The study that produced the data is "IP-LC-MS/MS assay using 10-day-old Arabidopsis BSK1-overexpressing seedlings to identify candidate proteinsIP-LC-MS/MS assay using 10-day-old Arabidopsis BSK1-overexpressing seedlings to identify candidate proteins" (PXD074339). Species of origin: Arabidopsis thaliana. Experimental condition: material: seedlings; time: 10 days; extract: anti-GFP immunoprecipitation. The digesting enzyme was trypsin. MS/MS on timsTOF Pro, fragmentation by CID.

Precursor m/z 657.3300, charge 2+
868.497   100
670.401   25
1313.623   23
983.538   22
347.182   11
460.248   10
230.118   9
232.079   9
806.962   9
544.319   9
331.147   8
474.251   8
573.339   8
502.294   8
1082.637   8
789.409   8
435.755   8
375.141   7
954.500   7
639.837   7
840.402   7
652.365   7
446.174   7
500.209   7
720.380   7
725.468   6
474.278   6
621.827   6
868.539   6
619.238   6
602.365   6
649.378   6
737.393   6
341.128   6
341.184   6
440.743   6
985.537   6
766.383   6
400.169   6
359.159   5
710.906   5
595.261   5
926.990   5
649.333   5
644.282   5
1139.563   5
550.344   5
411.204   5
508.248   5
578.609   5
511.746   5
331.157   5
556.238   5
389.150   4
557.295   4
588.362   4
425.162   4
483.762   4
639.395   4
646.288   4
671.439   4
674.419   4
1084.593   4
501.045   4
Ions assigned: [(460.248, "y4"), (573.339, "y5"), (670.401, "y6"), (868.497, "y8"), (983.538, "y9"), (621.827, "y11++"), (232.079, "b2"), (331.147, "b3"), (446.174, "b4"), (644.282, "b6"), (1139.563, "b11"), (652.365, "y6-H2O"), (483.762, "y9-NH3++")]
Putative peptide: AC[Carbamidomethyl]VDPTPIIDGR (almost certain, 99%)
Modifications: carbamidomethylation on C2
Calculated mass: 1312.6445 Da
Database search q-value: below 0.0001
Neutral mass: 1312.645 Da
Residues the ladder does not order: P5-T6, I9-G11